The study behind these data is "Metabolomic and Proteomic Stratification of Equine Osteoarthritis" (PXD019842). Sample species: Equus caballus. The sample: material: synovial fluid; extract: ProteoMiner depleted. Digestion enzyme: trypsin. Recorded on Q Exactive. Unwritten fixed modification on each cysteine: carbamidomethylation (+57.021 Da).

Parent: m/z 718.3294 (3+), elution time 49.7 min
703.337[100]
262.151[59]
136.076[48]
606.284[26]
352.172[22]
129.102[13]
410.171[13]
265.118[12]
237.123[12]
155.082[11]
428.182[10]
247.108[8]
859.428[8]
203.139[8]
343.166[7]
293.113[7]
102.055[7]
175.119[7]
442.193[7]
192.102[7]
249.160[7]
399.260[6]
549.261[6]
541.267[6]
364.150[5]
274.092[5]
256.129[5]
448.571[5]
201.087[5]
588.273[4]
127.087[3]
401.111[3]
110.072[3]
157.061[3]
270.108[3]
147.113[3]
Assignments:
175.12,y1
262.15,y2
549.26,y5
606.28,y6
703.34,y7
352.17,y7²⁺
859.43,y9
265.12,b2
428.18,b3
541.27,b4
588.27,y6-H2O
343.17,y7-H2O²⁺
247.11,b2-H2O
410.17,b3-H2O
237.12,a2
127.09,internal PG-CO
155.08,internal PG
201.09,internal EA
256.13,internal PGT
293.11,internal YE
364.15,internal YEA
442.19,internal PGTAD
102.06,immonium E
136.08,immonium Y
Sequence: YTYIYEAESSSGVPGTADSR
Match probability: 90%
PTMs: none; Molecular formula: C93H137N23O36; Precursor mass error: +3.1 ppm; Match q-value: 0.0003; Protein: Apolipoprotein B (APOB, A0A3Q2HRX3); Species: Equus caballus; Measured neutral mass: 2151.966 Da; Residues the ladder does not order: Y1-T2, Y5-S11, G12-V13, T16-D18